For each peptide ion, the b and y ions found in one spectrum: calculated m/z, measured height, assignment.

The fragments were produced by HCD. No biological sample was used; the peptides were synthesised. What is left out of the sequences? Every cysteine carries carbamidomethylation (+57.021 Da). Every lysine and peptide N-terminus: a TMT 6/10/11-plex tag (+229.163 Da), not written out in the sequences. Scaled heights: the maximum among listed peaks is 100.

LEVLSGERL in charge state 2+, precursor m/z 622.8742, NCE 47
> 132.102 <5> y1
> 288.203 <24> y2
> 343.254 <34> b1
> 417.246 <5> y3
> 472.297 <100> b2
> 474.267 <5> y4
> 557.327 <3> b8 2+
> 561.299 <13> y5
> 571.365 <62> b3
> 674.383 <6> y6
> 684.449 <22> b4
> 771.481 <8> b5
> 773.452 <9> y7
> 828.503 <7> b6
> 902.494 <11> y8
> 957.545 <8> b7

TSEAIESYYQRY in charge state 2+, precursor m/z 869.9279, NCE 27
> 331.218 <43> b1
> 338.182 <9> y2
> 418.250 <16> b2
> 466.241 <7> y3
> 547.292 <55> b3
> 618.330 <44> b4
> 629.304 <11> y4
> 731.414 <53> b5
> 779.391 <82> b11 2+
> 792.367 <7> y5
> 860.456 <100> b6
> 879.400 <79> y6
> 947.488 <36> b7
> 1008.442 <28> y7
> 1110.552 <31> b8
> 1121.526 <18> y8
> 1192.563 <43> y9
> 1273.615 <24> b9
> 1321.606 <12> y10
> 1401.674 <10> b10
> 1408.638 <43> y11

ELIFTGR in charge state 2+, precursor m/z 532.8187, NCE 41
> 175.119 <50> y1
> 232.140 <12> y2
> 333.188 <11> y3
> 359.213 <63> b1
> 472.297 <100> b2
> 480.257 <17> y4
> 585.381 <92> b3
> 593.341 <15> y5
> 706.425 <34> y6
> 732.449 <28> b4
> 833.497 <5> b5